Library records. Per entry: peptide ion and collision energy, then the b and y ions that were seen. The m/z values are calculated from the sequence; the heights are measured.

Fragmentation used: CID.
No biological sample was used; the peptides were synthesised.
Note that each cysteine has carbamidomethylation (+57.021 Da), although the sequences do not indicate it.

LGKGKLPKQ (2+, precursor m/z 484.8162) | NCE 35
147.076	80	y1
275.171	30	y2
299.208	70	b3
356.229	40	b4
372.224	290	y3
399.763	460	y7^2+
411.782	999	b8^2+
428.274	430	y8^2+
597.408	310	b6
613.403	50	y5
670.425	440	y6
694.461	20	b7
798.520	30	y7
822.556	350	b8
855.541	30	y8

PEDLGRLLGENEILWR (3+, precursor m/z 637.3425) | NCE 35
227.103	70	b2
334.672	20	b6^2+
342.130	110	b3
358.708	10	y5^2+
361.198	50	y2
391.214	30	b7^2+
447.756	50	b8^2+
455.214	40	b4
474.282	120	y3
476.267	20	b9^2+
508.762	20	y8^2+
512.235	10	b5
540.788	100	b10^2+
565.304	20	y9^2+
587.366	170	y4
597.809	80	b11^2+
621.846	80	y10^2+
662.331	130	b12^2+
668.336	30	b6
699.896	30	y11^2+
716.409	230	y5
718.873	40	b13^2+
728.407	250	y12^2+
775.415	50	b14^2+
781.420	50	b7
784.949	310	y13^2+
830.452	100	y6
842.462	999	y14^2+
868.454	30	b15^2+
894.504	50	b8
906.984	460	y15^2+
951.526	20	b9
959.495	20	y7
1016.516	100	y8
1080.568	30	b10

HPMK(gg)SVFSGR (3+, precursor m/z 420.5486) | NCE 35
175.119	20	y1
232.140	80	y2
233.624	70	y4^2+
235.119	90	b2
283.158	40	y5^2+
304.652	80	b4^2+
319.172	250	y3
326.674	10	y6^2+
348.168	110	b5^2+
366.159	40	b3
397.703	539	b6^2+
447.743	40	y7^2+
466.241	999	y4
471.237	120	b7^2+
513.263	90	y8^2+
514.753	40	b8^2+
543.263	20	b9^2+
561.790	170	y9^2+
565.309	110	y5
608.297	60	b4
652.341	60	y6
695.329	20	b5
794.398	20	b6

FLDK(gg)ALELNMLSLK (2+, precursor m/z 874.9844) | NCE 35
260.197	30	y2
261.160	30	b2
347.229	170	y3
376.187	40	b3
460.313	110	y4
474.265	20	y8^2+
591.353	110	y5
618.325	260	b4
645.332	60	b10^2+
687.395	360	y11^2+
689.362	380	b5
701.874	30	b11^2+
705.396	470	y6
744.908	380	y12^2+
745.390	340	b12^2+
801.450	100	y13^2+
802.446	549	b6
818.480	999	y7
931.488	330	b7
947.523	709	y8
1044.572	250	b8
1060.607	679	y9
1131.644	609	y10
1158.615	70	b9
1289.656	80	b10
1373.782	50	y11
1402.740	220	b11
1488.809	60	y12
1489.772	90	b12
1602.856	60	b13

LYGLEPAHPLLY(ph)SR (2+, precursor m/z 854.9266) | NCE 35
334.176	50	b3
447.260	20	b4
483.234	20	y7^2+
505.181	70	y3
518.752	10	y8^2+
567.279	190	y9^2+
576.303	70	b5
618.265	50	y4
631.800	20	y10^2+
688.342	40	y11^2+
716.853	310	y12^2+
724.355	10	b12^2+
731.349	60	y5
744.393	40	b7
767.871	20	b13^2+
798.385	90	y13^2+
828.402	639	y6
881.452	250	b8
965.460	140	y7
978.504	10	b9
1036.498	60	y8
1091.588	40	b10
1133.550	999	y9
1204.672	60	b11
1262.593	30	y10
1432.698	20	y12
1447.702	20	b12
1534.734	20	b13

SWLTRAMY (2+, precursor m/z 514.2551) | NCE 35
182.081	296	y1
270.634	44	y4^2+
274.119	659	b2
313.122	88	y2
358.198	44	b6^2+
377.699	22	y6^2+
384.159	461	y3
387.203	143	b3
423.718	340	b7^2+
470.739	33	y7^2+
488.250	55	b4
540.260	88	y4
641.308	439	y5
644.352	88	b5
715.389	154	b6
754.392	999	y6
846.429	702	b7

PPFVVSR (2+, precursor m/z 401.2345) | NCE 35
175.119	30	y1
195.113	30	b2
262.151	20	y2
304.182	10	y5^2+
342.181	30	b3
352.708	999	y6^2+
361.219	150	y3
441.250	20	b4
460.288	250	y4
540.318	20	b5
607.356	230	y5
627.350	10	b6
704.409	350	y6

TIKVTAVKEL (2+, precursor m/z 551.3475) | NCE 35
215.139	40	b2
261.145	40	y2
272.179	50	b5^2+
343.234	50	b3
357.231	20	b7^2+
380.234	10	y7^2+
389.239	130	y3
421.279	60	b8^2+
442.302	230	b4
444.282	549	y8^2+
485.800	999	b9^2+
488.308	70	y4
500.824	60	y9^2+
543.350	829	b5
559.345	40	y5
614.387	60	b6
660.393	190	y6
713.456	220	b7
759.461	190	y7
841.551	170	b8
887.556	160	y8
970.593	80	b9

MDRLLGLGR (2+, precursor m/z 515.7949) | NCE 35
175.119	60	y1
201.627	20	y4^2+
232.140	20	y2
345.224	20	y3
392.761	999	y7^2+
402.246	130	y4
403.176	120	b3
450.275	30	y8^2+
628.414	160	y6
629.344	90	b5
686.365	30	b6
799.449	70	b7
856.471	100	b8